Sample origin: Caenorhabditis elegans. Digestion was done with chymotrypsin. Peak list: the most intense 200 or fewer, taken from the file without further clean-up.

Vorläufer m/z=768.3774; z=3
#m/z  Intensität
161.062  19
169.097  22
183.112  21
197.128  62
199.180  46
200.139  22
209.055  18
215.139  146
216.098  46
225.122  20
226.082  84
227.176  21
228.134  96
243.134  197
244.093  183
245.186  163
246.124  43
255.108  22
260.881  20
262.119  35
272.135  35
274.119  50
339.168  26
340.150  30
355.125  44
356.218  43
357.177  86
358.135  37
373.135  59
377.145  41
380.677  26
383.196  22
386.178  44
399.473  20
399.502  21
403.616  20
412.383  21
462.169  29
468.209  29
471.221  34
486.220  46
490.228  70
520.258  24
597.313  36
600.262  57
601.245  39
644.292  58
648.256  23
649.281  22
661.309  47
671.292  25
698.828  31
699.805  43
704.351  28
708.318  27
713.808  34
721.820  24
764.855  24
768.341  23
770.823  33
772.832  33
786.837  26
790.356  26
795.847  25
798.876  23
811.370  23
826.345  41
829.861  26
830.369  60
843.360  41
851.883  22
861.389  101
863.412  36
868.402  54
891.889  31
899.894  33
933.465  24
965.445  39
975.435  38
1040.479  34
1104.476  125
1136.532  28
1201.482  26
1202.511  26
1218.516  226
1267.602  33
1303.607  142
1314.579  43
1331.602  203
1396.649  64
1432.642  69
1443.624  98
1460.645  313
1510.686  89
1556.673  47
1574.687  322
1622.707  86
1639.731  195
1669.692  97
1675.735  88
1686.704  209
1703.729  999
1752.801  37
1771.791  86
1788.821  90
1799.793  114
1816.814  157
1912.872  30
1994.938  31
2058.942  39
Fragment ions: 245.186 y2 +IL, 272.135 b2 +DR, 386.178 b3 +N, 661.309 b5 +KM(ox), 861.389 b7 +AE, 975.435 b8 +N, 1104.476 b9 +E, 1218.516 b10 +N, 1331.602 b11 +L, 1460.645 b12 +E, 1574.687 b13 +N, 1703.729 b14 +E, 1816.814 b15 +I, 965.445 b16^2 +L, 2058.942 b17 +E, 227.176 y2-H2O, 356.218 y3-H2O, 255.108 b2-NH3, 597.313 b5-CH4SO, 1040.479 b9-CH4SO, 1201.482 b10-NH3, 601.245 b10-NH3^2, 1267.602 b11-CH4SO, 1314.579 b11-NH3, 1396.649 b12-CH4SO, 1443.624 b12-NH3, 721.820 b12-H2O^2, 1510.686 b13-CH4SO, 1556.673 b13-H2O, 1639.731 b14-CH4SO, 1686.704 b14-NH3, 843.360 b14-H2O^2, 1799.793 b15-NH3, 1912.872 b16-NH3, 1994.938 b17-CH4SO, 1303.607 a11, 1432.642 a12, 1675.735 a14, 1788.821 a15, 200.139 internal NL-CO, 215.139 internal LE-CO, 216.098 internal EN-CO, 225.122 internal LE-H2O, 226.082 internal EN-H2O, 228.134 internal NL, 243.134 internal LE, 244.093 internal EN, 339.168 internal ENL-H2O, 355.125 internal ENE-H2O, 357.177 internal ENL, 358.135 internal NEN, 373.135 internal ENE, 462.169 internal M(ox)AEN, 471.221 internal NENL, 486.220 internal ENLE
Peptide candidates:
1. DRNKM(ox)AENENLENEILEIL, 0.99
Molecular formula: C95H159N27O37S
Explained intensity: 74%
Bonds covered: 14 of 18
Organism: Caenorhabditis elegans